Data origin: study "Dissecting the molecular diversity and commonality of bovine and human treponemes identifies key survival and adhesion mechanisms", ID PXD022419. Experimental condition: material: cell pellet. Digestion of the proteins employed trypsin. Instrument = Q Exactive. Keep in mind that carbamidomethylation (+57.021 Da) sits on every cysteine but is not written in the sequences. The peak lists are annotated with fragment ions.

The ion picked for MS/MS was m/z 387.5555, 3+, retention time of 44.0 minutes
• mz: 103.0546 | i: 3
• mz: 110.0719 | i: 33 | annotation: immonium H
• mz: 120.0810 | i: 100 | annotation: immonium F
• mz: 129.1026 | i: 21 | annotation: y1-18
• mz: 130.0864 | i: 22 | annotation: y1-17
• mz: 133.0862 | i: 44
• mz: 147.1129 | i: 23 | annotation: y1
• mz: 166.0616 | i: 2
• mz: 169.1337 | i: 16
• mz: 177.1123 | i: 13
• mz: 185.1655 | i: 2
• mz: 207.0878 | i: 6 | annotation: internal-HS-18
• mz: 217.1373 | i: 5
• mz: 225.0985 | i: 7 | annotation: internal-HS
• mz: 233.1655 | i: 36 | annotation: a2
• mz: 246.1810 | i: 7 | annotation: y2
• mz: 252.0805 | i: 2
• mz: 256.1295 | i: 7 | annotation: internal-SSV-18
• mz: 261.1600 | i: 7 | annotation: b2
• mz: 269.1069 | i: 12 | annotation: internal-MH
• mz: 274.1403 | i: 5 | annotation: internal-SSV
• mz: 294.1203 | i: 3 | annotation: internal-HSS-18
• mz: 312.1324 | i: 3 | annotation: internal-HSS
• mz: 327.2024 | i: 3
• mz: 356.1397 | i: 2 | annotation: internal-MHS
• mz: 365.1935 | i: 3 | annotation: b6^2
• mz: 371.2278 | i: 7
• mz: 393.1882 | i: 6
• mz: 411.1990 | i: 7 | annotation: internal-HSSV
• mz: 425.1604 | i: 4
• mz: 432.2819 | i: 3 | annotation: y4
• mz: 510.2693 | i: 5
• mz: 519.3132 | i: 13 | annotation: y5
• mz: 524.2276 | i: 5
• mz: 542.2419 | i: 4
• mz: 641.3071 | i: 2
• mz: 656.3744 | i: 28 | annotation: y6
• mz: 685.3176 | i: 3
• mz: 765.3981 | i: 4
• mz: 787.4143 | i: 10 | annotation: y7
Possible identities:
1. LFLMHSSVVK [very high, 99%]
Chemical formula: C54H89N13O13S
Matched intensity: 74%
Bond coverage: 7 of 9
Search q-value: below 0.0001
Neutral mass: 1159.645 Da